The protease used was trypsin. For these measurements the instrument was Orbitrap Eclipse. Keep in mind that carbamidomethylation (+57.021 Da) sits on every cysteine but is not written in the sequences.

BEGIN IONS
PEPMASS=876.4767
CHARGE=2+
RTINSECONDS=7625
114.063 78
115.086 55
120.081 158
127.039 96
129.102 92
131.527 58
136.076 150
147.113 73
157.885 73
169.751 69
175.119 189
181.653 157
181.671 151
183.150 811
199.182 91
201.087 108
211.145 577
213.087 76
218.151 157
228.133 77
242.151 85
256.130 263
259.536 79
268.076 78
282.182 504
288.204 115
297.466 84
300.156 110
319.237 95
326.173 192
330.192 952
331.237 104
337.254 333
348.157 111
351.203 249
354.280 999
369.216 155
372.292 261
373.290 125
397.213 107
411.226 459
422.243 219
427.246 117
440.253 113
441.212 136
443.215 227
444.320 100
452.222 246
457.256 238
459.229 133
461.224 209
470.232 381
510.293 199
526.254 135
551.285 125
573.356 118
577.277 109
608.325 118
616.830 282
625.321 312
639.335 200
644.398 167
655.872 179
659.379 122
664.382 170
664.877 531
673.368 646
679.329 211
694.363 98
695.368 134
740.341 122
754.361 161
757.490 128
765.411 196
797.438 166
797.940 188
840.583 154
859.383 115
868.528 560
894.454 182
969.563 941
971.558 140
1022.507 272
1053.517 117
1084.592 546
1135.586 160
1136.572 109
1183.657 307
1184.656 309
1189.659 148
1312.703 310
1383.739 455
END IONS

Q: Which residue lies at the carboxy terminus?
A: Lysine, symbol K.

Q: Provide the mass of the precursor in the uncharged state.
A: Subtract 1.00728 from the m/z and multiply the result by 2: 1750.939 Da.

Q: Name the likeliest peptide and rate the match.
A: SAPLAEVDPDIAELLAK
How sure: almost certain
Other contenders: none

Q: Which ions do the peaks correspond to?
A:
ion	m/z
y1	147.113
y2	218.151
y3	331.237
y4	444.320
y5	573.356
y6	644.398
y7	757.490
y9	969.563
y10	1084.592
y11	1183.657
y12	1312.703
y13	1383.739
y15++	797.438
b3	256.130
b4	369.216
b5	440.253
y1-H2O	129.102
b4-H2O	351.203
b5-H2O	422.243
b6-H2O	551.285
a3	228.133
int. APL	282.182
int. AEV	300.156
int. PDI	326.173
int. PLAE	411.226
int. PLAEV	510.293
int. PDIAE	526.254
int. PLAEVD	625.321
int. PDIAEL	639.335
y15++ isotope	797.940
y11 isotope	1184.656

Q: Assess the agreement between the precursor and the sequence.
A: +2.0 ppm, based on a calculated m/z of 876.4749.

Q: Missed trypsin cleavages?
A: No missed sites.

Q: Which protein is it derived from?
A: Serine hydroxymethyltransferase 1 (glyA1, P9WGI9), residues 14 to 30.

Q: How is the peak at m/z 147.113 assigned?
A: m/z 147.113, ion y1, the last residue (K), charge 1+.